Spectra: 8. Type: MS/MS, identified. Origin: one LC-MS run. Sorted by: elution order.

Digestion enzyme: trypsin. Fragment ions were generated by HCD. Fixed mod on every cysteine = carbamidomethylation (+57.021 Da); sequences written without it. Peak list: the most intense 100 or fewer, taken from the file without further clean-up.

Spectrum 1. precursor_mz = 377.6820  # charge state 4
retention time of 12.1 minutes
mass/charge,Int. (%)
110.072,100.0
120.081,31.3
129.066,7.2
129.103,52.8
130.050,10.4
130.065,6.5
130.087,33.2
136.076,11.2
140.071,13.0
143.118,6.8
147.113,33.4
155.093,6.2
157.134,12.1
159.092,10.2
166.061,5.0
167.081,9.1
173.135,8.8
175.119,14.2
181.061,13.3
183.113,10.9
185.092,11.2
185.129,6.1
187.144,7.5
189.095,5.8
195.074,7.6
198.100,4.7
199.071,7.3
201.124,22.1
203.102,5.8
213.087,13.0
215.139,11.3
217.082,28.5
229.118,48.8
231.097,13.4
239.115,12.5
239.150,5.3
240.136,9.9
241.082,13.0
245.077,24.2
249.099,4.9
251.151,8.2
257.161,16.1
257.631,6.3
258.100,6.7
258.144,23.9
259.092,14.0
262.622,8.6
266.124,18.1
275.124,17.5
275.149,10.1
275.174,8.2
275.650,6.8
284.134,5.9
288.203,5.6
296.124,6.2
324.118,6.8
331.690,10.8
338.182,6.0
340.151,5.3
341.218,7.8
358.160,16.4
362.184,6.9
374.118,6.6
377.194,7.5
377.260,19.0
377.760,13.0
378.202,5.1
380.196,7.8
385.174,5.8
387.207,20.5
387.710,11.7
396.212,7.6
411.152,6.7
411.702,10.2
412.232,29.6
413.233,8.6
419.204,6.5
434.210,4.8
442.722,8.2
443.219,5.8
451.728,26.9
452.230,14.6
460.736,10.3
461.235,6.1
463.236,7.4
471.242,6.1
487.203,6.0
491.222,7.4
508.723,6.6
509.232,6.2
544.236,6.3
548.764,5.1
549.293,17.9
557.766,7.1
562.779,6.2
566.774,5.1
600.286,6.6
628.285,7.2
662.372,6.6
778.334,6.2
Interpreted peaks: Imm-H at 110.07 | y1-H2O at 129.10 | y1-NH3 at 130.09 | y1 at 147.11 | a2 at 201.12 | b2 at 229.12 | y2-H2O at 257.16 | y2-NH3 at 258.14 | y4²⁺ at 275.15 | y2 at 275.17 | y4²⁺ 13C at 275.65 | y5²⁺ at 331.69 | b3-H2O at 340.15 | b3 at 358.16 | int ELH-H2O at 362.18 | int DEE at 374.12 | int ELH at 380.20 | y6-H2O²⁺ at 387.21 | y6-H2O²⁺ 13C at 387.71 | y6²⁺ at 396.21 | y3 at 412.23 | y3 13C at 413.23 | y7-H2O²⁺ at 451.73 | y7-H2O²⁺ 13C at 452.23 | y7²⁺ at 460.74 | y7²⁺ 13C at 461.24 | b4 at 487.20 | y4 at 549.29 | y9-H2O²⁺ at 566.77 | y5 at 662.37
Possible sequences: {"LDEETEELHHQK": "high"}
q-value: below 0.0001; Observed mass: 1506.699 Da

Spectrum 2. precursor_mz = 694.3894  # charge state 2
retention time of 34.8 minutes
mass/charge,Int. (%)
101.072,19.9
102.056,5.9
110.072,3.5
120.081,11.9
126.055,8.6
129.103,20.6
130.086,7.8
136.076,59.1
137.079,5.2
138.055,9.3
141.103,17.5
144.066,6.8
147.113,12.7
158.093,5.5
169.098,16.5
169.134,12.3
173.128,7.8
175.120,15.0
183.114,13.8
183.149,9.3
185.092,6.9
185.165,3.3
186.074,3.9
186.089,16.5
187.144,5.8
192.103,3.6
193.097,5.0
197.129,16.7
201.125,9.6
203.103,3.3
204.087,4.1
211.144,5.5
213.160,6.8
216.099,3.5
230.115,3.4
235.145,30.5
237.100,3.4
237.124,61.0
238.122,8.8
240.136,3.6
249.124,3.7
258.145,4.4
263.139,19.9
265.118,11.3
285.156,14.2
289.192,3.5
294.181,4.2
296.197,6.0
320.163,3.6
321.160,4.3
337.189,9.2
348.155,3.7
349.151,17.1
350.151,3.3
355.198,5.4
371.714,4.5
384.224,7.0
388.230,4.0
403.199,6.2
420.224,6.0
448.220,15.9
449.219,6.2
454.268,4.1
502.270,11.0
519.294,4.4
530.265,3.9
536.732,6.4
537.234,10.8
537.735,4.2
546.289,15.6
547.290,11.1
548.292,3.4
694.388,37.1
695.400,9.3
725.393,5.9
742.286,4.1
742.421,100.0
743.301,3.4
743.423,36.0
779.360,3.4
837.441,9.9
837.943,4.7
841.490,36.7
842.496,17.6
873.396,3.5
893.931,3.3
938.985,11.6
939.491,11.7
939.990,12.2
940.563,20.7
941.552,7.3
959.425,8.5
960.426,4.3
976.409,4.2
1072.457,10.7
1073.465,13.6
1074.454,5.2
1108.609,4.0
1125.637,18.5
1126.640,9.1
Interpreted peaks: Imm-Q at 101.07 | Imm-Y at 136.08 | Imm-Y 13C at 137.08 | y1-NH3 at 158.09 | y1 at 175.12 | a2 at 235.15 | int SAV-H2O at 240.14 | int SAV at 258.15 | b2 at 263.14 | int GQV at 285.16 | int VVP at 296.20 | b3 at 320.16 | int YGQ at 349.15 | int VPSA at 355.20 | y7²⁺ at 371.71 | int GQVV at 384.22 | y3 at 388.23 | a4 at 420.22 | b4 at 448.22 | b4 13C at 449.22 | int PSAVV at 454.27 | b5-NH3 at 530.27 | precursor²⁺ at 694.39 | b7-H2O at 725.39 | y7 at 742.42 | y7 13C at 743.42 | y8 at 841.49 | y8 13C at 842.50 | y9 at 940.56 | y11-NH3 at 1108.61 | y11 at 1125.64 | y11 13C at 1126.64
Possible sequences: {"VYGQVVPSAVVNR": "high"}
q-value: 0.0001; Observed mass: 1386.764 Da

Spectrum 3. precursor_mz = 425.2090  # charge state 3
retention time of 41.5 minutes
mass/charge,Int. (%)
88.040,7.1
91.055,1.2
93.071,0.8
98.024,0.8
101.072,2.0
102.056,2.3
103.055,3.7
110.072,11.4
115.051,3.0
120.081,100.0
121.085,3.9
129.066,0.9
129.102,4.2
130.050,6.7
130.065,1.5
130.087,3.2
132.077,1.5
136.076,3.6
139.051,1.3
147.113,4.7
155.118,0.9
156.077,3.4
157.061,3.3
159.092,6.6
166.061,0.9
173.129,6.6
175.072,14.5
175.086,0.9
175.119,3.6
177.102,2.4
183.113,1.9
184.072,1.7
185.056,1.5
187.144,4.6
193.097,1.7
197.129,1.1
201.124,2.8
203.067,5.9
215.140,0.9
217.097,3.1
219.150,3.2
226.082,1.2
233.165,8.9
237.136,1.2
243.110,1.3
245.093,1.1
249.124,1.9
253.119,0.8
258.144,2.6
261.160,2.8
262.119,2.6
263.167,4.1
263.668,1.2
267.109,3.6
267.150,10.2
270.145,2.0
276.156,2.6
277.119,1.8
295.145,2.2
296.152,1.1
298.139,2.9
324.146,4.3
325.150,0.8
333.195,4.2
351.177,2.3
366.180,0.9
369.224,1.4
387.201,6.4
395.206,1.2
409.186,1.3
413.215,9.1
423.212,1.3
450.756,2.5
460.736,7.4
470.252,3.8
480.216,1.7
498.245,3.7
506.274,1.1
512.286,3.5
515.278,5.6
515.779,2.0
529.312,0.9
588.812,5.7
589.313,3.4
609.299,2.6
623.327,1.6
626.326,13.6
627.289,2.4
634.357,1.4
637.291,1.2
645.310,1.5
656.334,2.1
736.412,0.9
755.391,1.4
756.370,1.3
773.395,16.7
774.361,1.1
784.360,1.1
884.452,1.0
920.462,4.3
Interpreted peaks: Imm-Q at 101.07 | Imm-E at 102.06 | Imm-H at 110.07 | Imm-F at 120.08 | Imm-F 13C at 121.09 | y1-H2O at 129.10 | y1-NH3 at 130.09 | y1 at 147.11 | Imm-W at 159.09 | b2-NH3 at 245.09 | b2 at 262.12 | y2 at 333.20 | int VWH at 423.21 | y3 at 470.25 | y7-NH3²⁺ at 498.25 | y4 at 656.33 | y5 at 755.39 | y6 at 884.45
Possible sequences: {"FNQEVWHWK": "high"}
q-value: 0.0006; Observed mass: 1272.605 Da

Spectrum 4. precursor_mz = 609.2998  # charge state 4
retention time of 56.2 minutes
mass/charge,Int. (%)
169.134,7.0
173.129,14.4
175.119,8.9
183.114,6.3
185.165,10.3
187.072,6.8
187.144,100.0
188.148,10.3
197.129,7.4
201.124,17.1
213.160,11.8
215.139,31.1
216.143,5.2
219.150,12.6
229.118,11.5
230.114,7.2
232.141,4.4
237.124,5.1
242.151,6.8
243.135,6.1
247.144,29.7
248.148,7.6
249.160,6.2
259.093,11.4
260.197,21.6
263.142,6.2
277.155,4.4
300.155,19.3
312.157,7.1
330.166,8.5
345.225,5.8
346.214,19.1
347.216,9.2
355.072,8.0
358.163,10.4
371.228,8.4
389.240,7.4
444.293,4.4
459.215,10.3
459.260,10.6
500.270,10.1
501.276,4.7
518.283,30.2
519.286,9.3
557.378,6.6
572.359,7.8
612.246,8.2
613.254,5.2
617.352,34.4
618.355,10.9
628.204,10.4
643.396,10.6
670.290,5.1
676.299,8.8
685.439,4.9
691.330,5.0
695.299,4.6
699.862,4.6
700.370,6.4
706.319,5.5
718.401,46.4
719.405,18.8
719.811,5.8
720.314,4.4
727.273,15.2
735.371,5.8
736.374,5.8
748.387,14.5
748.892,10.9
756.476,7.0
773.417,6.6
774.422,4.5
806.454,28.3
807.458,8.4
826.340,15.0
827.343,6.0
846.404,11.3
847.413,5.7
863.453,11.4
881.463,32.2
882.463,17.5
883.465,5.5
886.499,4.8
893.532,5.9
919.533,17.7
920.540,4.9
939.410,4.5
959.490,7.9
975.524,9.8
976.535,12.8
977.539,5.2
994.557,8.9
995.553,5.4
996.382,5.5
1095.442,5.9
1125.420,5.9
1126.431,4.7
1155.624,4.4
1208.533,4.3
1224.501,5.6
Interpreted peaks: y1 at 175.12 | y2 at 232.14 | y3 at 345.23 | y4 at 444.29 | y5 at 557.38 | b5 at 628.20 | y6 at 685.44 | y12²⁺ at 699.86 | y12²⁺ 13C at 700.37 | b6 at 727.27 | y13²⁺ at 748.39 | y13²⁺ 13C at 748.89 | y7 at 756.48 | b7 at 826.34 | b7 13C at 827.34 | y8 at 893.53 | y10 at 1155.62
Possible sequences: {"MDEHDVVLPNEFDHAQIVIGR": "fairly high"}
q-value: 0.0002; Observed mass: 2433.170 Da

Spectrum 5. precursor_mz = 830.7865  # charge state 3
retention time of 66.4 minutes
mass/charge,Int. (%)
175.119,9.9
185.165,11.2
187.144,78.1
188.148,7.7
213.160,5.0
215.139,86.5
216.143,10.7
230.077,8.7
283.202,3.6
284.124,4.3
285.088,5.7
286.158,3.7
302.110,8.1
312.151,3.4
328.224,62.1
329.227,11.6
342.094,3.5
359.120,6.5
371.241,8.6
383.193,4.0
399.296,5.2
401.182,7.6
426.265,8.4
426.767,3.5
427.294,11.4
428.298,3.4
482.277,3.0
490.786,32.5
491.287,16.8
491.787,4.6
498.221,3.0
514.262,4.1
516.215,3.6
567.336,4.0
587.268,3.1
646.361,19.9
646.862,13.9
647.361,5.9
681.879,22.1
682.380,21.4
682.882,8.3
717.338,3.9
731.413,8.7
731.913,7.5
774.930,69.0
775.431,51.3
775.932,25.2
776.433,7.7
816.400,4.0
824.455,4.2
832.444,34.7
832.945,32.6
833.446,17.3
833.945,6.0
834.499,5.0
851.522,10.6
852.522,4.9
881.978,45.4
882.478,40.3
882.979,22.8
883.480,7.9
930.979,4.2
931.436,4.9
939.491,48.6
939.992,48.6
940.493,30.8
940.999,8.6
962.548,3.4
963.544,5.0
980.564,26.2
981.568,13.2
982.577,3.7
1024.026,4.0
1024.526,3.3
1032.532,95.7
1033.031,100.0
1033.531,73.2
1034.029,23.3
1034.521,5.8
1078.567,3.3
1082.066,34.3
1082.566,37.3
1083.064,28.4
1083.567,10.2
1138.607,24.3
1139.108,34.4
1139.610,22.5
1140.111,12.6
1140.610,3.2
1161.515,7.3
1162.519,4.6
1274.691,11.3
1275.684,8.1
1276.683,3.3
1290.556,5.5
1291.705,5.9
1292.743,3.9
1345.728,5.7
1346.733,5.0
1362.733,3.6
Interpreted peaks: y1 at 175.12 | int LV-CO at 185.17 | a2 at 187.14 | a2 13C at 188.15 | int LV at 213.16 | b2 at 215.14 | b2 13C at 216.14 | int EGP at 284.12 | int VW at 286.16 | b3 at 328.22 | b3 13C at 329.23 | y3 at 371.24 | int APVD at 383.19 | a4 at 399.30 | int VWD at 401.18 | y8²⁺ at 426.27 | y8²⁺ 13C at 426.77 | b4 at 427.29 | b4 13C at 428.30 | y9-NH3²⁺ at 482.28 | y9²⁺ at 490.79 | y9²⁺ 13C at 491.29 | y9²⁺ 13C2 at 491.79 | int PVDEG at 498.22 | y5-NH3 at 567.34 | y12²⁺ at 646.36 | y12²⁺ 13C at 646.86 | y12²⁺ 13C2 at 647.36 | y13²⁺ at 681.88 | y13²⁺ 13C at 682.38 | y13²⁺ 13C2 at 682.88 | y14²⁺ at 731.41 | y14²⁺ 13C at 731.91 | y15²⁺ at 774.93 | y15²⁺ 13C at 775.43 | y15²⁺ 13C2 at 775.93 | y15²⁺ 13C3 at 776.43 | y16²⁺ at 832.44 | y16²⁺ 13C at 832.95 | y16²⁺ 13C2 at 833.45 | y16²⁺ 13C3 at 833.95 | y8-NH3 at 834.50 | y8 at 851.52 | y8 13C at 852.52 | y17²⁺ at 881.98 | y17²⁺ 13C at 882.48 | y17²⁺ 13C2 at 882.98 | y17²⁺ 13C3 at 883.48 | y18-NH3²⁺ at 930.98 | y18²⁺ at 939.49 | y18²⁺ 13C at 939.99 | y18²⁺ 13C2 at 940.49 | y18²⁺ 13C3 at 941.00 | y9-H2O at 962.55 | y9-NH3 at 963.54 | y9 at 980.56 | y9 13C at 981.57 | y9 13C2 at 982.58 | y19-NH3²⁺ at 1024.03 | y19-NH3²⁺ 13C at 1024.53 | y19²⁺ at 1032.53 | y19²⁺ 13C at 1033.03 | y19²⁺ 13C2 at 1033.53 | y19²⁺ 13C3 at 1034.03 | y10-NH3 at 1078.57 | y20²⁺ at 1082.07 | y20²⁺ 13C at 1082.57 | y20²⁺ 13C2 at 1083.06 | y20²⁺ 13C3 at 1083.57 | y21²⁺ at 1138.61 | y21²⁺ 13C at 1139.11 | y21²⁺ 13C2 at 1139.61 | y21²⁺ 13C3 at 1140.11 | y12-NH3 at 1274.69 | y12-NH3 13C at 1275.68 | y12-NH3 13C2 at 1276.68 | y12 at 1291.71 | y13-NH3 at 1345.73 | y13-NH3 13C at 1346.73
Possible sequences: {"TILVWDVDSVAPVDEGPIGRPVR": "high"}
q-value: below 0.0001; Observed mass: 2489.338 Da
Probable co-eluting peptide: DNEFMTADNYETEDVEEFHR (3+), giving b2 at 230.08 | b3 at 359.12 | y6 at 816.40 | y9 at 1161.52 | y10 at 1290.56

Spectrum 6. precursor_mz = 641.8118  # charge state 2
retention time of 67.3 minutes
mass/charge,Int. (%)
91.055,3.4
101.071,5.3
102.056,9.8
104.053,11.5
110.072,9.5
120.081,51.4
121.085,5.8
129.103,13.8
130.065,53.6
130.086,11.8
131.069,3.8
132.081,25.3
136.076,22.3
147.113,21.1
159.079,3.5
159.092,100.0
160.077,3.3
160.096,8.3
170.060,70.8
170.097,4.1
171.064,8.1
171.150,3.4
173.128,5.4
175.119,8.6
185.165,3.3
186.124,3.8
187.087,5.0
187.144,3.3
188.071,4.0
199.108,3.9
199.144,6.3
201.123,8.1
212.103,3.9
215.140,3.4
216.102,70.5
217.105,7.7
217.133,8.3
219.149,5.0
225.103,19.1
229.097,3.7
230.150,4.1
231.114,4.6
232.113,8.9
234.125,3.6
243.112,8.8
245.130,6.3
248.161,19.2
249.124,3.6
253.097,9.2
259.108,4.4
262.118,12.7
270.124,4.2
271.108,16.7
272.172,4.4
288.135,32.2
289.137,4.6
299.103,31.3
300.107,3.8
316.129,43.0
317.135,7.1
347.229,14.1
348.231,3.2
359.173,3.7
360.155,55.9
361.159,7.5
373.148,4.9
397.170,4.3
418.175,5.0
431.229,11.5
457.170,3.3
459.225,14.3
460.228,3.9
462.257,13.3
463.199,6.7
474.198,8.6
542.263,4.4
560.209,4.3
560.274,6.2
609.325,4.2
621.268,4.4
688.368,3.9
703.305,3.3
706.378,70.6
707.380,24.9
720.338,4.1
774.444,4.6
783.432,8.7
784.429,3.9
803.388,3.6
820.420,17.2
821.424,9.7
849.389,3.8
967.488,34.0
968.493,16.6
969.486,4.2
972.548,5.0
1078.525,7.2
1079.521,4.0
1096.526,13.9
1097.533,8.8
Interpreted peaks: Imm-E at 102.06 | Imm-F at 120.08 | Imm-F 13C at 121.09 | y1-H2O at 129.10 | y1-NH3 at 130.09 | y1 at 147.11 | Imm-W at 159.09 | Imm-W 13C at 160.10 | y2-H2O at 230.15 | y2 at 248.16 | a2 at 288.14 | a2 13C at 289.14 | b2 at 316.13 | b2 13C at 317.14 | y3 at 347.23 | y3 13C at 348.23 | int FNP at 359.17 | int PFD at 360.16 | int PFD 13C at 361.16 | int PFDV at 459.23 | int PFDV 13C at 460.23 | y4 at 462.26 | b3 at 463.20 | int NPFD at 474.20 | b4-NH3 at 560.21 | int PFDVT at 560.27 | y5 at 609.33 | y6-H2O at 688.37 | y6 at 706.38 | y6 13C at 707.38 | y7-NH3 at 803.39 | y7 at 820.42 | y7 13C at 821.42 | y8 at 967.49 | y8 13C at 968.49 | y9-H2O at 1078.53 | y9-H2O 13C at 1079.52 | y9 at 1096.53 | y9 13C at 1097.53
Possible sequences: {"WEFNPFDVTK": "high"}
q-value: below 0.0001; Observed mass: 1281.609 Da

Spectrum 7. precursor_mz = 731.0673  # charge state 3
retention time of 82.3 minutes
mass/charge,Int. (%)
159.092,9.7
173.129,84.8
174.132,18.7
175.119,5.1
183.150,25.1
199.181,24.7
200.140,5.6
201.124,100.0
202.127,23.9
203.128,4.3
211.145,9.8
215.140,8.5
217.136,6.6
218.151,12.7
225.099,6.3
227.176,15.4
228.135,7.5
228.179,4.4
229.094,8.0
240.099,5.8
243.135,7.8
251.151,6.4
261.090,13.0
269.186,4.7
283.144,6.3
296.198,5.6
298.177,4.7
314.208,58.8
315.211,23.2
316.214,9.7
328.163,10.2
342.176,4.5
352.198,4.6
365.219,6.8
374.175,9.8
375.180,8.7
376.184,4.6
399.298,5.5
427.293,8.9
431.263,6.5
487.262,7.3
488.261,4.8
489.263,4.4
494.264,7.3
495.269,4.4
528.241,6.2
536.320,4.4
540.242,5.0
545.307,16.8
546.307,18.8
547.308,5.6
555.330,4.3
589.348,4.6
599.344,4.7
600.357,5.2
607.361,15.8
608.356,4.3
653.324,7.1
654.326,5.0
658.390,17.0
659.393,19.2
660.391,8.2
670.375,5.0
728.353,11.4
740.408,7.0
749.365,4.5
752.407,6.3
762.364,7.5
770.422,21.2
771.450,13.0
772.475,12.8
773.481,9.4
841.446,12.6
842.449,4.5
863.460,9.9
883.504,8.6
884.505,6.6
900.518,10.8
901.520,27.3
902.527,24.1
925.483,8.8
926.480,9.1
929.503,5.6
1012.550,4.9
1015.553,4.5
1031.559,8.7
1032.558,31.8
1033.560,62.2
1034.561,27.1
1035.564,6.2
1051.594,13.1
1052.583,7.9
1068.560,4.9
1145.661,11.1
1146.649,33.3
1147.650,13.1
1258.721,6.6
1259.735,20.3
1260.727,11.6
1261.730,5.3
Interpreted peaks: b2 at 251.15 | b3 at 352.20 | y5 at 528.24 | b5 at 536.32 | b6-H2O at 589.35 | b6 at 607.36 | y7 at 728.35 | b7-H2O at 752.41 | b7 at 770.42 | y8 at 841.45 | y8 13C at 842.45 | b8 at 883.50 | b8 13C at 884.51 | b9 at 1012.55 | y10-H2O at 1033.56 | y10-H2O 13C at 1034.56 | y10-H2O 13C2 at 1035.56 | y10 at 1051.59
Possible sequences: {"LHTLAAYLEQPILSISHDLG": "high"}
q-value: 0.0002; Observed mass: 2190.180 Da

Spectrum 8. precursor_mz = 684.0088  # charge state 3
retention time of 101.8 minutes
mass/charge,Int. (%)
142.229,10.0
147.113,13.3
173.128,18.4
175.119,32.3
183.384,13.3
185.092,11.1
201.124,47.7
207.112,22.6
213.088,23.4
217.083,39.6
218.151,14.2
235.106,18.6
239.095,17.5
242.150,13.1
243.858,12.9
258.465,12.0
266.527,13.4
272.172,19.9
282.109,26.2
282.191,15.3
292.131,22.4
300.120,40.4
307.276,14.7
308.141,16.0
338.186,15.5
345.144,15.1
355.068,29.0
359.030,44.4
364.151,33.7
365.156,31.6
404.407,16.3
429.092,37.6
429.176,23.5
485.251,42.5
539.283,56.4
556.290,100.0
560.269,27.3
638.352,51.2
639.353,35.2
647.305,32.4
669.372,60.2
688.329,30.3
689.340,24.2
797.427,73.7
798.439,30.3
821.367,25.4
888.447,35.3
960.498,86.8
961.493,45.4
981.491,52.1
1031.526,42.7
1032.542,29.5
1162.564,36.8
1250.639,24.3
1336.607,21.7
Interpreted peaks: a2 at 173.13 | y1 at 175.12 | int SP at 185.09 | b2 at 201.12 | int SF-CO at 207.11 | int PD at 213.09 | int SF at 235.11 | int IQ at 242.15 | int SPD-H2O at 282.11 | int YQ at 292.13 | int SPD at 300.12 | y2 at 338.19 | y3 at 485.25 | y4 at 556.29 | int PDSFI at 560.27 | b6 at 647.31 | y5 at 669.37 | int PDSFIQ at 688.33 | y6 at 797.43 | b8 at 888.45 | y7 at 960.50 | y7 13C at 961.49 | y8 at 1031.53 | y9 at 1162.56
Possible sequences: {"ISPDSFIQMAYQLAFYR": "high"}
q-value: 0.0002; Observed mass: 2049.005 Da